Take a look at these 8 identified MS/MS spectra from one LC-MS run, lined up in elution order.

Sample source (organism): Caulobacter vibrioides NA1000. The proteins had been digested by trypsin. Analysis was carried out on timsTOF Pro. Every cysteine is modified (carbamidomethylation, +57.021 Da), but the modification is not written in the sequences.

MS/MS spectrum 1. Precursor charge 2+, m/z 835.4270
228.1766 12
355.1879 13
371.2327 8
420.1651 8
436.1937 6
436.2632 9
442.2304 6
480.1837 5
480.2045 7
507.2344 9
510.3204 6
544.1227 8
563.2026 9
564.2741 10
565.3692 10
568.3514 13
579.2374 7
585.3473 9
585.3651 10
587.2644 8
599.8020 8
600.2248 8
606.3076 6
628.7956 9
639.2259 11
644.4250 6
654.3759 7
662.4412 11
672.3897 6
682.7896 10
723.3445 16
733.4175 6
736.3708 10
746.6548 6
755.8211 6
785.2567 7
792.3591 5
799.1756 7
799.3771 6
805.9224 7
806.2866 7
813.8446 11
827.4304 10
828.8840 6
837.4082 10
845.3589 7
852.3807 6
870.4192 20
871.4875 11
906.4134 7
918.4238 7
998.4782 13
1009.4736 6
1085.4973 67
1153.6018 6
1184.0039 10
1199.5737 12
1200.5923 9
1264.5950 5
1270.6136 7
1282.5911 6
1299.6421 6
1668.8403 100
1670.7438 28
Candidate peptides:
1. VTGITISQAQYDFAR (90%)
Peak annotations:
228.1766 12 ?
355.1879 13 ?
371.2327 8 b_4
420.1651 8 ?
436.1937 6 ?
436.2632 9 ?
442.2304 6 ?
480.1837 5 ?
480.2045 7 ?
507.2344 9 ?
510.3204 6 ?
544.1227 8 ?
563.2026 9 ?
564.2741 10 ?
565.3692 10 ?
568.3514 13 ?
579.2374 7 ?
585.3473 9 ?
585.3651 10 b_6
587.2644 8 ?
599.8020 8 y_10++
600.2248 8 ?
606.3076 6 ?
628.7956 9 ?
639.2259 11 ?
644.4250 6 ?
654.3759 7 b_7-H2O
662.4412 11 ?
672.3897 6 b_7
682.7896 10 ?
723.3445 16 ?
733.4175 6 ?
736.3708 10 ?
746.6548 6 ?
755.8211 6 ?
785.2567 7 ?
792.3591 5 ?
799.1756 7 ?
799.3771 6 y_6
805.9224 7 ?
806.2866 7 ?
813.8446 11 ?
827.4304 10 ?
828.8840 6 ?
837.4082 10 ?
845.3589 7 ?
852.3807 6 ?
870.4192 20 y_7
871.4875 11 b_9
906.4134 7 ?
918.4238 7 ?
998.4782 13 y_8
1009.4736 6 ?
1085.4973 67 y_9
1153.6018 6 ?
1184.0039 10 ?
1199.5737 12 ?
1200.5923 9 ?
1264.5950 5 ?
1270.6136 7 ?
1282.5911 6 ?
1299.6421 6 y_11
1668.8403 100 ?
1670.7438 28 ?

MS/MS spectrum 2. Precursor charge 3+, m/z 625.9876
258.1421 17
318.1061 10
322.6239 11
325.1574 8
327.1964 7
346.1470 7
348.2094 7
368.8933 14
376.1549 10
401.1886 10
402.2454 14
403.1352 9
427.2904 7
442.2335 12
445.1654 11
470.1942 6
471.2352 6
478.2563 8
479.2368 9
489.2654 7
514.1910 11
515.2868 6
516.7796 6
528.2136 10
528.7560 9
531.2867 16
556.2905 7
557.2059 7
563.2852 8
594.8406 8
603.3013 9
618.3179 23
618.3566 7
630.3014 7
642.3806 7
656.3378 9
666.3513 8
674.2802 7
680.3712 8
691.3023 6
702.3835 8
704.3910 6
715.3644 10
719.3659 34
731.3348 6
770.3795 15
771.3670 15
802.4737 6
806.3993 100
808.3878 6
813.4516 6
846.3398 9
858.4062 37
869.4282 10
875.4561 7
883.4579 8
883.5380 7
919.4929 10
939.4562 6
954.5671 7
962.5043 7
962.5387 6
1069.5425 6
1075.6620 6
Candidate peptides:
1. IAVDMAAEGVISTSEAVGR (90%)
Peak annotations:
258.1421 17 ?
318.1061 10 ?
322.6239 11 ?
325.1574 8 ?
327.1964 7 ?
346.1470 7 ?
348.2094 7 ?
368.8933 14 ?
376.1549 10 ?
401.1886 10 ?
402.2454 14 y_4
403.1352 9 ?
427.2904 7 ?
442.2335 12 ?
445.1654 11 ?
470.1942 6 ?
471.2352 6 ?
478.2563 8 ?
479.2368 9 ?
489.2654 7 ?
514.1910 11 ?
515.2868 6 ?
516.7796 6 ?
528.2136 10 ?
528.7560 9 ?
531.2867 16 y_5
556.2905 7 ?
557.2059 7 ?
563.2852 8 ?
594.8406 8 ?
603.3013 9 ?
618.3179 23 y_6
618.3566 7 ?
630.3014 7 ?
642.3806 7 ?
656.3378 9 ?
666.3513 8 ?
674.2802 7 ?
680.3712 8 ?
691.3023 6 ?
702.3835 8 ?
704.3910 6 ?
715.3644 10 ?
719.3659 34 y_7
731.3348 6 ?
770.3795 15 ?
771.3670 15 ?
802.4737 6 ?
806.3993 100 y_8
808.3878 6 ?
813.4516 6 ?
846.3398 9 ?
858.4062 37 b_9
869.4282 10 ?
875.4561 7 ?
883.4579 8 ?
883.5380 7 ?
919.4929 10 y_9
939.4562 6 b_10-H2O
954.5671 7 ?
962.5043 7 ?
962.5387 6 ?
1069.5425 6 ?
1075.6620 6 ?

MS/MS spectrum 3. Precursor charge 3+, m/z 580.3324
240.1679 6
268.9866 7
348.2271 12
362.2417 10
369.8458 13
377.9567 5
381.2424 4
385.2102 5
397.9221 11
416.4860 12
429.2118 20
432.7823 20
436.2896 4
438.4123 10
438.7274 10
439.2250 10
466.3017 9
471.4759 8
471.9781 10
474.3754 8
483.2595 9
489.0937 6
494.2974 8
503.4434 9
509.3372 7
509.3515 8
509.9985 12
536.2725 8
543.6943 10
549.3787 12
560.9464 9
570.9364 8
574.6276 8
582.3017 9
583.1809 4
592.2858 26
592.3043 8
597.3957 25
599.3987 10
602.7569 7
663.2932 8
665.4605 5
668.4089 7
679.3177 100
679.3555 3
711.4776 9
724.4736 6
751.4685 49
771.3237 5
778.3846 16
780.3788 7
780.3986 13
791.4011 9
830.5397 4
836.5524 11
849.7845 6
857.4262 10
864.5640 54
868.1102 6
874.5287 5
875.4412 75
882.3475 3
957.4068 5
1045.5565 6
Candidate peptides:
1. KILEIPGLPVSGTCVR (90%)
Peak annotations:
240.1679 6 ?
268.9866 7 ?
348.2271 12 ?
362.2417 10 ?
369.8458 13 ?
377.9567 5 ?
381.2424 4 ?
385.2102 5 ?
397.9221 11 ?
416.4860 12 ?
429.2118 20 ?
432.7823 20 b_8++
436.2896 4 ?
438.4123 10 ?
438.7274 10 ?
439.2250 10 ?
466.3017 9 b_4-H2O
471.4759 8 ?
471.9781 10 ?
474.3754 8 ?
483.2595 9 ?
489.0937 6 ?
494.2974 8 ?
503.4434 9 ?
509.3372 7 ?
509.3515 8 ?
509.9985 12 ?
536.2725 8 ?
543.6943 10 ?
549.3787 12 ?
560.9464 9 ?
570.9364 8 ?
574.6276 8 ?
582.3017 9 ?
583.1809 4 ?
592.2858 26 y_5
592.3043 8 ?
597.3957 25 b_5
599.3987 10 ?
602.7569 7 ?
663.2932 8 ?
665.4605 5 ?
668.4089 7 ?
679.3177 100 y_6
679.3555 3 ?
711.4776 9 ?
724.4736 6 ?
751.4685 49 b_7
771.3237 5 ?
778.3846 16 y_7
780.3788 7 ?
780.3986 13 ?
791.4011 9 ?
830.5397 4 ?
836.5524 11 ?
849.7845 6 ?
857.4262 10 y_8-H2O
864.5640 54 ?
868.1102 6 ?
874.5287 5 ?
875.4412 75 y_8
882.3475 3 ?
957.4068 5 ?
1045.5565 6 ?

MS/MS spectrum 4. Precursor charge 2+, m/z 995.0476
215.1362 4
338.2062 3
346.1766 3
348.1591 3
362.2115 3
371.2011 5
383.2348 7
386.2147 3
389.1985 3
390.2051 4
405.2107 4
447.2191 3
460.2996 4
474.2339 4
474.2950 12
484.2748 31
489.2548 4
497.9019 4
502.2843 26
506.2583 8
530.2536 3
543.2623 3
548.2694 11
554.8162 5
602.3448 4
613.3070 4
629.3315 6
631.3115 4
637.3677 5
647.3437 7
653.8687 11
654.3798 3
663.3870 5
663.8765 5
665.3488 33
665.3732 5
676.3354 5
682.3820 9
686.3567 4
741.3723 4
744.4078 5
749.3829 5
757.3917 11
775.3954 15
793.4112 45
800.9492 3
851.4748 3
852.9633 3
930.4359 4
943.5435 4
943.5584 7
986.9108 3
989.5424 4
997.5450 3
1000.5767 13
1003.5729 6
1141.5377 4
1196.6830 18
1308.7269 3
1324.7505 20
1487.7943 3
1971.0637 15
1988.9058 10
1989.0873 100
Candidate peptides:
1. TSVTLYQPVGLEELQAIK (90%)
Peak annotations:
215.1362 4 ?
338.2062 3 ?
346.1766 3 ?
348.1591 3 ?
362.2115 3 ?
371.2011 5 ?
383.2348 7 ?
386.2147 3 ?
389.1985 3 b_4
390.2051 4 ?
405.2107 4 int(LYQ)
447.2191 3 ?
460.2996 4 ?
474.2339 4 ?
474.2950 12 a_5
484.2748 31 b_5-H2O
489.2548 4 ?
497.9019 4 ?
502.2843 26 b_5
506.2583 8 int(TLYQ)
530.2536 3 ?
543.2623 3 ?
548.2694 11 ?
554.8162 5 ?
602.3448 4 ?
613.3070 4 ?
629.3315 6 ?
631.3115 4 ?
637.3677 5 ?
647.3437 7 b_6-H2O
653.8687 11 y_12-H2O++
654.3798 3 ?
663.3870 5 ?
663.8765 5 ?
665.3488 33 b_6
665.3732 5 ?
676.3354 5 ?
682.3820 9 ?
686.3567 4 ?
741.3723 4 ?
744.4078 5 y_13++
749.3829 5 ?
757.3917 11 ?
775.3954 15 b_7-H2O
793.4112 45 b_7
800.9492 3 y_14++
851.4748 3 y_15++
852.9633 3 ?
930.4359 4 ?
943.5435 4 y_8
943.5584 7 ?
986.9108 3 ?
989.5424 4 b_9
997.5450 3 ?
1000.5767 13 y_9
1003.5729 6 ?
1141.5377 4 ?
1196.6830 18 y_11
1308.7269 3 ?
1324.7505 20 y_12
1487.7943 3 y_13
1971.0637 15 ?
1988.9058 10 ?
1989.0873 100 parent

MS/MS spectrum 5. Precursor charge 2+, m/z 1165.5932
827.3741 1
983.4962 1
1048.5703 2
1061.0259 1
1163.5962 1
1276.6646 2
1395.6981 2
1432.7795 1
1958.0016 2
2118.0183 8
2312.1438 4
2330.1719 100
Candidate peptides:
1. VICGPGENAGVIDIGDGDAIIFK (90%)
Peak annotations:
827.3741 1 b_8
983.4962 1 ?
1048.5703 2 y_10
1061.0259 1 ?
1163.5962 1 y_11
1276.6646 2 ?
1395.6981 2 b_14
1432.7795 1 y_14
1958.0016 2 y_20
2118.0183 8 y_21
2312.1438 4 ?
2330.1719 100 parent

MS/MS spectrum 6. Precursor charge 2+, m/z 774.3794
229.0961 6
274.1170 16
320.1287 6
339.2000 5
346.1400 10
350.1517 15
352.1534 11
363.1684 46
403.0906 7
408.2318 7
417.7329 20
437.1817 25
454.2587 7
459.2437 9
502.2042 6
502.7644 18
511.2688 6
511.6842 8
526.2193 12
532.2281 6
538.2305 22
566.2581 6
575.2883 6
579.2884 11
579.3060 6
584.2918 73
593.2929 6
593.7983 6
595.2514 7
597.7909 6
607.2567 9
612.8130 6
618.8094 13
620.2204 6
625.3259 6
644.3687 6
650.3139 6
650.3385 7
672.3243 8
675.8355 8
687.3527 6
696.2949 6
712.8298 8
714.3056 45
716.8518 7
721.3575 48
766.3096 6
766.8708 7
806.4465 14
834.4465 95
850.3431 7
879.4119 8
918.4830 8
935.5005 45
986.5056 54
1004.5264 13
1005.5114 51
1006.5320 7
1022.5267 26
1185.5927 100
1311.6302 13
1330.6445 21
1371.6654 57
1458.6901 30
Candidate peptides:
1. [Gln->pyro-Glu]-QRPDVAAITSYWSA (99%)
Peak annotations:
229.0961 6 ?
274.1170 16 int(WS)
320.1287 6 ?
339.2000 5 ?
346.1400 10 ?
350.1517 15 int(YW)
352.1534 11 ?
363.1684 46 y_3
403.0906 7 ?
408.2318 7 ?
417.7329 20 b_8++
437.1817 25 int(SYW)
454.2587 7 ?
459.2437 9 b_9-H2O++
502.2042 6 ?
502.7644 18 b_10-H2O++
511.2688 6 ?
511.6842 8 ?
526.2193 12 y_4
532.2281 6 ?
538.2305 22 int(TSYW)
566.2581 6 ?
575.2883 6 ?
579.2884 11 b_5
579.3060 6 ?
584.2918 73 b_11-H2O++
593.2929 6 b_11++
593.7983 6 b_11++ 13C
595.2514 7 y_5-H2O
597.7909 6 ?
607.2567 9 ?
612.8130 6 ?
618.8094 13 ?
620.2204 6 ?
625.3259 6 ?
644.3687 6 ?
650.3139 6 b_6
650.3385 7 ?
672.3243 8 ?
675.8355 8 ?
687.3527 6 ?
696.2949 6 y_6-H2O
712.8298 8 ?
714.3056 45 y_6
716.8518 7 ?
721.3575 48 b_7
766.3096 6 ?
766.8708 7 ?
806.4465 14 a_8
834.4465 95 b_8
850.3431 7 ?
879.4119 8 ?
918.4830 8 b_9-NH3
935.5005 45 b_9
986.5056 54 ?
1004.5264 13 b_10-H2O
1005.5114 51 b_10-NH3
1006.5320 7 ?
1022.5267 26 b_10
1185.5927 100 b_11
1311.6302 13 ?
1330.6445 21 ?
1371.6654 57 b_12
1458.6901 30 b_13

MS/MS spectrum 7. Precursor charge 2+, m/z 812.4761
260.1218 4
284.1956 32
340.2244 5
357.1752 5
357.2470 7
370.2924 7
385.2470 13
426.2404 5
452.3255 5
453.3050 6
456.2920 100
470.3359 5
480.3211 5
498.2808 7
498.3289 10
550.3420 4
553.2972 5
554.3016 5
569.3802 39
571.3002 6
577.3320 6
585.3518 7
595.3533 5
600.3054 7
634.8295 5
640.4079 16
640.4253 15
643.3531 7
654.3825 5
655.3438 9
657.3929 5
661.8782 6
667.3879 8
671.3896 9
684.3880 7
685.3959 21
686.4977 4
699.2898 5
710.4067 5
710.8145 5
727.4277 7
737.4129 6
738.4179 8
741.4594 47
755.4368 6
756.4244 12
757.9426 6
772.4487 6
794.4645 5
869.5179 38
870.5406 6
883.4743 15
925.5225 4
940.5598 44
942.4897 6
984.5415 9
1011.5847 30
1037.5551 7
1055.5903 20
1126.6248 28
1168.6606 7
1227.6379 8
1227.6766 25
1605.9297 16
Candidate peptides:
1. GLLLTDAAQTALPALR (99%)
Peak annotations:
260.1218 4 ?
284.1956 32 b_3
340.2244 5 ?
357.1752 5 ?
357.2470 7 ?
370.2924 7 ?
385.2470 13 ?
426.2404 5 ?
452.3255 5 ?
453.3050 6 ?
456.2920 100 y_4
470.3359 5 a_5
480.3211 5 b_5-H2O
498.2808 7 ?
498.3289 10 b_5
550.3420 4 ?
553.2972 5 ?
554.3016 5 ?
569.3802 39 y_5
571.3002 6 ?
577.3320 6 ?
585.3518 7 ?
595.3533 5 b_6-H2O
600.3054 7 ?
634.8295 5 ?
640.4079 16 y_6
640.4253 15 ?
643.3531 7 ?
654.3825 5 ?
655.3438 9 ?
657.3929 5 ?
661.8782 6 y_13-H2O++
667.3879 8 ?
671.3896 9 ?
684.3880 7 b_7
685.3959 21 ?
686.4977 4 ?
699.2898 5 ?
710.4067 5 ?
710.8145 5 ?
727.4277 7 y_14++
737.4129 6 b_8-H2O
738.4179 8 ?
741.4594 47 y_7
755.4368 6 b_8
756.4244 12 ?
757.9426 6 ?
772.4487 6 ?
794.4645 5 ?
869.5179 38 y_8
870.5406 6 ?
883.4743 15 b_9
925.5225 4 ?
940.5598 44 y_9
942.4897 6 ?
984.5415 9 b_10
1011.5847 30 y_10
1037.5551 7 b_11-H2O
1055.5903 20 b_11
1126.6248 28 y_11
1168.6606 7 b_12
1227.6379 8 ?
1227.6766 25 y_12
1605.9297 16 ?

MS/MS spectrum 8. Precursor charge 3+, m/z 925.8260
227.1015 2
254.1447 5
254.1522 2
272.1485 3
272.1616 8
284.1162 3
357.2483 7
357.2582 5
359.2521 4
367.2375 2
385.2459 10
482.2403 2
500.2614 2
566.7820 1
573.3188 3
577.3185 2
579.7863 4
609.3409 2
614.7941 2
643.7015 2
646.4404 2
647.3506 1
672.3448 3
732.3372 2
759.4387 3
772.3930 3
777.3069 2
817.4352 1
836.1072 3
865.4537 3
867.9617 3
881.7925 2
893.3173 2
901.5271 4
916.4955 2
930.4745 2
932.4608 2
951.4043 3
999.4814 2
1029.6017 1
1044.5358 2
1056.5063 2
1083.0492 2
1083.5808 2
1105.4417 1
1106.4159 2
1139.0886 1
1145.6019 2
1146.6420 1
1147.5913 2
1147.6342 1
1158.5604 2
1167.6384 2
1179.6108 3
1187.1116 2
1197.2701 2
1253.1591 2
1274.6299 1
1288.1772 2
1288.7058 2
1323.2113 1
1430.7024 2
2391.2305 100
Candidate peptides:
1. VTAIPEGFEVIGTSTGAPFAAIANDAKK (90%)
Peak annotations:
227.1015 2 int(PE)
254.1447 5 ?
254.1522 2 b_3-H2O
272.1485 3 ?
272.1616 8 b_3
284.1162 3 ?
357.2483 7 a_4
357.2582 5 ?
359.2521 4 ?
367.2375 2 b_4-H2O
385.2459 10 b_4
482.2403 2 ?
500.2614 2 ?
566.7820 1 ?
573.3188 3 y_11++
577.3185 2 ?
579.7863 4 ?
609.3409 2 ?
614.7941 2 ?
643.7015 2 ?
646.4404 2 ?
647.3506 1 ?
672.3448 3 ?
732.3372 2 ?
759.4387 3 y_7
772.3930 3 ?
777.3069 2 ?
817.4352 1 ?
836.1072 3 ?
865.4537 3 ?
867.9617 3 ?
881.7925 2 ?
893.3173 2 ?
901.5271 4 ?
916.4955 2 y_19++
930.4745 2 ?
932.4608 2 ?
951.4043 3 ?
999.4814 2 ?
1029.6017 1 ?
1044.5358 2 ?
1056.5063 2 ?
1083.0492 2 ?
1083.5808 2 ?
1105.4417 1 ?
1106.4159 2 ?
1139.0886 1 ?
1145.6019 2 ?
1146.6420 1 ?
1147.5913 2 y_23++
1147.6342 1 ?
1158.5604 2 ?
1167.6384 2 ?
1179.6108 3 ?
1187.1116 2 y_24-H2O++
1197.2701 2 ?
1253.1591 2 ?
1274.6299 1 ?
1288.1772 2 y_26++
1288.7058 2 ?
1323.2113 1 ?
1430.7024 2 ?
2391.2305 100 y_24